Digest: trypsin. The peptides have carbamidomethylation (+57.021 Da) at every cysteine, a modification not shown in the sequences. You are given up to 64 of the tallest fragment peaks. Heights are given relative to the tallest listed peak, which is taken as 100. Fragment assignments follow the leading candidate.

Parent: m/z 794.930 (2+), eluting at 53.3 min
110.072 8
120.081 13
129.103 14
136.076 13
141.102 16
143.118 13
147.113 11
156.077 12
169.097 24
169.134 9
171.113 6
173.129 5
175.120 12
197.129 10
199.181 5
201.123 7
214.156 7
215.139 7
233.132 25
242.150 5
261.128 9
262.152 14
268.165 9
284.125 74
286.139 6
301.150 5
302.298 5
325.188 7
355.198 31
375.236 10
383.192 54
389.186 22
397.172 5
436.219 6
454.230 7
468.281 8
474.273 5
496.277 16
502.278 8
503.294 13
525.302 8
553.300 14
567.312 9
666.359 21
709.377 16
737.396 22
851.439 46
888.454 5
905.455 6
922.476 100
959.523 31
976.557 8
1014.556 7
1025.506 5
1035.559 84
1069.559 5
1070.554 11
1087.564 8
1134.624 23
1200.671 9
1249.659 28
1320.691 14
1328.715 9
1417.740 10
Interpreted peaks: 959.523 y8; 233.132 a2; 389.186 b3; 709.377 b6-H2O; 129.103 y1-H2O; 147.113 y1; 1070.554 y9-NH3; 197.129 b2-CH4SO; 261.128 b2; 1200.671 y10; 1328.715 y11; 502.278 b4; 1087.564 y9; 325.188 b3-CH4SO; 1069.559 y9-H2O; 474.273 a4
Leading candidate: M[Oxidation]IQIQPWESSLIK, probability 90%
Monoisotopic mass: 1587.8331 Da
Intensity explained: 19%
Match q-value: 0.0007